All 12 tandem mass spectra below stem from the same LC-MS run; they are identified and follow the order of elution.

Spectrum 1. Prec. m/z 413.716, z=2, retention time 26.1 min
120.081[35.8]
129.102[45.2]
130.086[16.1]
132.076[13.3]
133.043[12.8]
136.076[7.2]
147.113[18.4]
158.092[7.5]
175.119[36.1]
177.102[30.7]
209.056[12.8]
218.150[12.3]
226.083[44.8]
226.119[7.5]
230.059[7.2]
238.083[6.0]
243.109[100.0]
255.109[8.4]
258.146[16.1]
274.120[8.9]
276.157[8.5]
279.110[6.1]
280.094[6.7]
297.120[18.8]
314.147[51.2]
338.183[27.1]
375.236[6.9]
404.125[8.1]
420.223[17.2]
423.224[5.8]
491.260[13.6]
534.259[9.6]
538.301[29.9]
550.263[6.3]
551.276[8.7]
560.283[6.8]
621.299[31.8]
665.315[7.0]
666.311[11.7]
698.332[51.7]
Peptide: KAAMSYR
Probability: 0.95
Matched intensity: 24%
Annotation: 175.119: y1+, 338.183: y2+, 314.147: y5++, 698.332: y6+, 158.092: y1-NH3+, 274.120: int AAM, 136.076: imm. Y

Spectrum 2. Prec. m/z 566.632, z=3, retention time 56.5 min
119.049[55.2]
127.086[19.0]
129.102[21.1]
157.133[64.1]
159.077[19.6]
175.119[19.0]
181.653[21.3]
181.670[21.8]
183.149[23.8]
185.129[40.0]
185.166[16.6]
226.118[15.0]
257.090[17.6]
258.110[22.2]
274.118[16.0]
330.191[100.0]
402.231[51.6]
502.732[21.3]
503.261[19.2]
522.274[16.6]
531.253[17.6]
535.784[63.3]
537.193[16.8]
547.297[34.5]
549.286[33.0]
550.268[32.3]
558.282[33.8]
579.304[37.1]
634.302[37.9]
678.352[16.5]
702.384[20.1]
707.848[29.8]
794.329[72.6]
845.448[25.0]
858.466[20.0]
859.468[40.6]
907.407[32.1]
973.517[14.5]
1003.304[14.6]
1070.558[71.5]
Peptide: ALVDAASPQDIQDARK
Probability: 0.90
Matched intensity: 31%
Annotation: 845.448: y7+, 973.517: y8+, 1070.558: y9+, 535.784: y9++, 579.304: y10++, 707.848: y13++, 185.129: b2+, 129.102: y1-H2O+, 157.133: a2+, 258.110: int DAA

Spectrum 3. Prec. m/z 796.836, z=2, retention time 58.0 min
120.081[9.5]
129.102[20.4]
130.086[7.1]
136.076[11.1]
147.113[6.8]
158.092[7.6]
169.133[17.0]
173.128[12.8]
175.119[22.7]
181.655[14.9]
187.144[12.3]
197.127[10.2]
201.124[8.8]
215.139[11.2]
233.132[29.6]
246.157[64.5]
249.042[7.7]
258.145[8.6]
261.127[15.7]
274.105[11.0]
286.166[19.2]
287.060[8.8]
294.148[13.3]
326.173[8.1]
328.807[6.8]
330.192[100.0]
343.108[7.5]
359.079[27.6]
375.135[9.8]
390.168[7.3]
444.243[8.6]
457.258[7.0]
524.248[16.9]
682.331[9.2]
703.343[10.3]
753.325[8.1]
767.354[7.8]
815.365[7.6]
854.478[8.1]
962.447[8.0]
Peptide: M[+15.9949]LESDAYC[+57.0215]VDVM[+15.9949]K
Probability: 0.90
Matched intensity: 26%
Annotation: 147.113: y1+, 294.148: y2+, 767.354: y6+, 261.127: b2+, 390.168: b3+, 129.102: y1-H2O+, 130.086: y1-NH3+, 444.243: y4-CH4SO+, 703.343: y6-CH4SO+, 197.127: b2-CH4SO+, 326.173: b3-CH4SO+, 233.132: a2+, 136.076: imm. Y

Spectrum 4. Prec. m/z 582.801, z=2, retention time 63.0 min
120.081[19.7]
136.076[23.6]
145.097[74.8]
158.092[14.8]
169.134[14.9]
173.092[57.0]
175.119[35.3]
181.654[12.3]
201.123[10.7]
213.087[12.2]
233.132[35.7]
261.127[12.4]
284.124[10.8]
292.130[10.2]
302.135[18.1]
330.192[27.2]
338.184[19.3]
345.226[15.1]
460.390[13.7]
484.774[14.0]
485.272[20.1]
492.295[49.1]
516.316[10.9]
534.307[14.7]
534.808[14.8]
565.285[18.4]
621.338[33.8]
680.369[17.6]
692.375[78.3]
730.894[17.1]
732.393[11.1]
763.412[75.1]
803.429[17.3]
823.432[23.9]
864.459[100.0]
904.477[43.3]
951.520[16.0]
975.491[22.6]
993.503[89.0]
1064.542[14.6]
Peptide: M[+15.9949]ITATDLEVR
Probability: 0.99
Matched intensity: 16%
Annotation: 175.119: y1+, 516.316: y4+, 732.393: y6+, 803.429: y7+, 904.477: y8+, 261.127: b2+, 158.092: y1-NH3+, 233.132: a2+
Probably co-isolated: TAETAAEFGLR, charge 2, m/z 583.30; its peaks: 173.092: b2+, 302.135: b3+, 345.226: y3+, 492.295: y4+, 621.338: y5+, 692.375: y6+, 763.412: y7+, 864.459: y8+, 993.503: y9+, 1064.542: y10+

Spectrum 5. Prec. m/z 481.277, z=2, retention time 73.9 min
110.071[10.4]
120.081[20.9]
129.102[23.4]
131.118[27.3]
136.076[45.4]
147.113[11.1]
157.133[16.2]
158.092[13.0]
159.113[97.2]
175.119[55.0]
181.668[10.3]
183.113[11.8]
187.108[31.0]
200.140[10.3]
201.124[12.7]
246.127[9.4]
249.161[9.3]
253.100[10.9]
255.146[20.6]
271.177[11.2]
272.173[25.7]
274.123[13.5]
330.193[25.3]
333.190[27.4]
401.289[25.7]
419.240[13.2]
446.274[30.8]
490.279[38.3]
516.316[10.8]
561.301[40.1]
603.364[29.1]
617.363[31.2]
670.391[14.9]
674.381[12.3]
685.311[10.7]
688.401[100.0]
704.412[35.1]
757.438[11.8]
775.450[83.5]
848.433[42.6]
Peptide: SVATLAFPR
Probability: 0.99
Matched intensity: 44%
Annotation: 175.119: y1+, 272.173: y2+, 419.240: y3+, 490.279: y4+, 603.364: y5+, 704.412: y6+, 775.450: y7+, 187.108: b2+, 158.092: y1-NH3+, 255.146: y2-NH3+, 757.438: y7-H2O+, 159.113: a2+, 120.081: imm. F
Probably co-isolated: LC[+57.0215]ATDLLR, charge 2, m/z 481.26; its peaks: 274.123: b2+, 401.289: y3+, 516.316: y4+, 617.363: y5+, 688.401: y6+, 848.433: y7+

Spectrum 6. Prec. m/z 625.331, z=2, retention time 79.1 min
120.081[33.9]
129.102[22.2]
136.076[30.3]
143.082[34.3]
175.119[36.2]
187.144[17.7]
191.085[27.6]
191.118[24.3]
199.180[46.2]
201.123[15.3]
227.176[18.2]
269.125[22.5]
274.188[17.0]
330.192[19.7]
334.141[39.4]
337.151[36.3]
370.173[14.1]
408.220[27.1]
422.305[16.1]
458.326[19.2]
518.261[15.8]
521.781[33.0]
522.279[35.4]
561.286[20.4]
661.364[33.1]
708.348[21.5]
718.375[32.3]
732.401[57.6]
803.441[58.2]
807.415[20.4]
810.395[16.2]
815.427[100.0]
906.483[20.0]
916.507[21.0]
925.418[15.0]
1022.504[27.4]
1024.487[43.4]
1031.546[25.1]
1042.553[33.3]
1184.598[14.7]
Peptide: AFDLAASTANLR
Probability: 0.99
Matched intensity: 28%
Annotation: 175.119: y1+, 661.364: y6+, 732.401: y7+, 803.441: y8+, 1031.546: y10+, 334.141: b3+, 518.261: b5+, 191.118: a2+, 120.081: imm. F

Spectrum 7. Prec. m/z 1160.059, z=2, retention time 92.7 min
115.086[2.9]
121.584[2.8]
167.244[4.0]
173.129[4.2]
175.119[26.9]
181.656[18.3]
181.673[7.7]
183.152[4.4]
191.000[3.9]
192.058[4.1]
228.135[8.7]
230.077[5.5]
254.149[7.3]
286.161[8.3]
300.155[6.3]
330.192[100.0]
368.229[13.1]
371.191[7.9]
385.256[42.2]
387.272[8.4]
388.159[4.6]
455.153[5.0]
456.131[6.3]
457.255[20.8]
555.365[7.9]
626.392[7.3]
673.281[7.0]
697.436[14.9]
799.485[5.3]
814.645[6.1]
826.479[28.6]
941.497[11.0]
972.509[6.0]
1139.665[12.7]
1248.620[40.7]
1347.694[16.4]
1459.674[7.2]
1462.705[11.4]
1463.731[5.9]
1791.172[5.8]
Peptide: ASLNDQDLDVSGYDEAAGIPLR
Probability: 0.90
Matched intensity: 47%
Annotation: 175.119: y1+, 385.256: y3+, 555.365: y5+, 626.392: y6+, 697.436: y7+, 826.479: y8+, 941.497: y9+, 1248.620: y12+, 1347.694: y13+, 1462.705: y14+, 368.229: y3-NH3+, 254.149: b3-H2O+, 228.135: int LN, 230.077: int ND

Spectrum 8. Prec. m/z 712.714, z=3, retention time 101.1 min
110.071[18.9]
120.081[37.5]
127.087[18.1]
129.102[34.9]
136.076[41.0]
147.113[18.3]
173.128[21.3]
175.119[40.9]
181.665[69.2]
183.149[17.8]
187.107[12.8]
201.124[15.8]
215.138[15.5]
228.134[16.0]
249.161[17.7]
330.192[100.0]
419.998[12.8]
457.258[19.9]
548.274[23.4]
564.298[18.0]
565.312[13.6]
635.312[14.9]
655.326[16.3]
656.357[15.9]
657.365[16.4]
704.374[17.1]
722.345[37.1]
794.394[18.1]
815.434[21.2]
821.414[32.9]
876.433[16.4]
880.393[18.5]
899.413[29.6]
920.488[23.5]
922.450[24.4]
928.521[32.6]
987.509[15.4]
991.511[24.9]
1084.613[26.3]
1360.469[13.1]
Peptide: YLEAVTAAGLGVAVVSSSANTR
Probability: 0.90
Matched intensity: 30%
Annotation: 175.119: y1+, 548.274: y5+, 635.312: y6+, 722.345: y7+, 821.414: y8+, 920.488: y9+, 991.511: y10+, 876.433: b9+, 565.312: y12-H2O++, 249.161: a2+, 228.134: int GLG, 136.076: imm. Y

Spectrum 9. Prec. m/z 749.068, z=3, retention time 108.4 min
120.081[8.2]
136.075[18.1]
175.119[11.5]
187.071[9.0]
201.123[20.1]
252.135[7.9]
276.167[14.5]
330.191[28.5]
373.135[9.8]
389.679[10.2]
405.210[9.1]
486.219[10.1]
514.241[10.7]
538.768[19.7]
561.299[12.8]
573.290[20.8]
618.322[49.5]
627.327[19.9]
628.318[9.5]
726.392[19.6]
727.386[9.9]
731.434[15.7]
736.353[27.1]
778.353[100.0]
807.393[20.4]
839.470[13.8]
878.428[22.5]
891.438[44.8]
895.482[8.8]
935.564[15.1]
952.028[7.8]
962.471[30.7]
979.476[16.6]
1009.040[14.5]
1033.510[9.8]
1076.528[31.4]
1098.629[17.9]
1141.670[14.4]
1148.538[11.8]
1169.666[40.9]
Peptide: DLNLLRPIYAPTAAYGHFGR
Probability: 0.99
Matched intensity: 42%
Annotation: 175.119: y1+, 573.290: y5+, 736.353: y6+, 807.393: y7+, 878.428: y8+, 979.476: y9+, 1076.528: y10+, 538.768: y10++, 895.482: y16++, 952.028: y17++, 1009.040: y18++, 935.564: b8+, 1098.629: b9+, 1169.666: b10+, 201.123: a2+, 1141.670: a10+, 120.081: imm. F, 136.075: imm. Y
Probably co-isolated: AWQQIVLGEADAAIC[+57.0215]GGVETR, charge 3, m/z 748.71; its peaks: 276.167: y2+, 405.210: y3+, 514.241: b4+, 561.299: y5+, 618.322: y6+, 627.327: b5+, 726.392: b6+, 778.353: y7+, 891.438: y8+, 962.471: y9+, 1033.510: y10+, 1148.538: y11+

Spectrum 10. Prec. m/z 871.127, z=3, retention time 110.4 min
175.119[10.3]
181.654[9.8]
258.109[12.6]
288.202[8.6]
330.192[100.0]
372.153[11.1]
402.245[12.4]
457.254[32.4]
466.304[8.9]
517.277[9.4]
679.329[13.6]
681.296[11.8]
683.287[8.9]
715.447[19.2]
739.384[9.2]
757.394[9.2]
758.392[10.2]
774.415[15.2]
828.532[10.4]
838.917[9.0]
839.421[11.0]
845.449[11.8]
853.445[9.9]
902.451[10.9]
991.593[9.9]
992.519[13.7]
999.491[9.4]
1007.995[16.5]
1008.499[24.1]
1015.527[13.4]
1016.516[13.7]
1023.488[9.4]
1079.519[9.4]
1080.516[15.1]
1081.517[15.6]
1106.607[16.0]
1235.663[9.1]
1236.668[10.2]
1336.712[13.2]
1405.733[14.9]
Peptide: LGITVLPPDVNESGLNFASVGQDIR
Probability: 0.90
Matched intensity: 22%
Annotation: 175.119: y1+, 288.202: y2+, 774.415: y7+, 845.449: y8+, 992.519: y9+, 1007.995: y19++, 757.394: y7-NH3+, 999.491: y19-NH3++, 466.304: b5-H2O+, 1008.499: y19++ iso1
Probably co-isolated: M[+15.9949]PC[+57.0215]TEDYLSLILNR, charge 2, m/z 870.92; its peaks: 402.245: y3+, 715.447: y6+, 828.532: y7+, 991.593: y8+, 1235.663: y10+, 1336.712: y11+

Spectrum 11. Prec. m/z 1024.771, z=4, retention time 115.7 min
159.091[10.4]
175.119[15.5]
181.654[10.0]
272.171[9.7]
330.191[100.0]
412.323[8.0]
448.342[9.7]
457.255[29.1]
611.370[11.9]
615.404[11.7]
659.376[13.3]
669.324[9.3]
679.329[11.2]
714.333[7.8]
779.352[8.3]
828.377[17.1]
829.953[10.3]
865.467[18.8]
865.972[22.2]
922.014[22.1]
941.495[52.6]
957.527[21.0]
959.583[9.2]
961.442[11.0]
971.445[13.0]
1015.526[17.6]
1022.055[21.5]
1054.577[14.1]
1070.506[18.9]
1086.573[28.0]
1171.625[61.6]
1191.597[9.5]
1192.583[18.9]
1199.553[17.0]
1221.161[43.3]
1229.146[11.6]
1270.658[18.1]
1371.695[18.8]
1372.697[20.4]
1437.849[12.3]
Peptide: AYGWHVQEVEGGENVVGIEEAIANAQAVTDRPSFIALR
Probability: 0.90
Matched intensity: 45%
Annotation: 175.119: y1+, 959.583: y8+, 829.953: y15++, 865.467: y16++, 922.014: y17++, 957.527: y18++, 1022.055: y19++, 1086.573: y20++, 1171.625: y22++, 1221.161: y23++, 714.333: b6+, 971.445: b8+, 1070.506: b9+, 1199.553: b10+, 828.377: b15++, 159.091: imm. W, 865.972: y16++ iso1
Probably co-isolated: WETFLTSELPGWLQANR, charge 2, m/z 1024.51; its peaks: 941.495: y8+, 1054.577: y9+, 1270.658: y11+, 1371.695: y12+

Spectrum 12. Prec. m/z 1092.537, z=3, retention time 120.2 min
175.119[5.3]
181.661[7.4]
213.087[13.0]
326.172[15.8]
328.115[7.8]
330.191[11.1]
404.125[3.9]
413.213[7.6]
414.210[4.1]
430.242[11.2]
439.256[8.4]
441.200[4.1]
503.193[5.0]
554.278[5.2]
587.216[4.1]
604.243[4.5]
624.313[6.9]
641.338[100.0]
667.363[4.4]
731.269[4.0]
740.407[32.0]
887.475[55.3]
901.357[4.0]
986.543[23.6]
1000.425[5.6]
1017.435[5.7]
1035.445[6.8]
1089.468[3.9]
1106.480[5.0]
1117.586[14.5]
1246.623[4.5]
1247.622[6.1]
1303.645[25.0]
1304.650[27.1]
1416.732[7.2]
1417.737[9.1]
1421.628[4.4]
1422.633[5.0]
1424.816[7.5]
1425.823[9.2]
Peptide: QDC[+57.0215]VTGSSTVASLDPDLLIGEMVFVPNPSAR
Probability: 0.99
Matched intensity: 87%
Annotation: 175.119: y1+, 430.242: y4+, 641.338: y6+, 740.407: y7+, 887.475: y8+, 986.543: y9+, 1117.586: y10+, 1246.623: y11+, 1303.645: y12+, 1416.732: y13+, 404.125: b3+, 503.193: b4+, 604.243: b5+, 1035.445: b10+, 1106.480: b11+, 1421.628: b14+, 413.213: y4-NH3+, 624.313: y6-NH3+, 587.216: b5-NH3+, 731.269: b7-NH3+, 1017.435: b10-H2O+, 213.087: int DP, 326.172: int LDP, 328.115: int DPD, 439.256: int PDLL, 441.200: int LDPD, 1247.622: y11+ iso1, 1304.650: y12+ iso1, 1417.737: y13+ iso1, 1422.633: b14+ iso1

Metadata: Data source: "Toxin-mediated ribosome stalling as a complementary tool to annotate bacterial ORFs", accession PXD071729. In terms of species, the sample is from Mycobacterium tuberculosis H37Rv. Protease used: trypsin. Source instrument: Orbitrap Eclipse.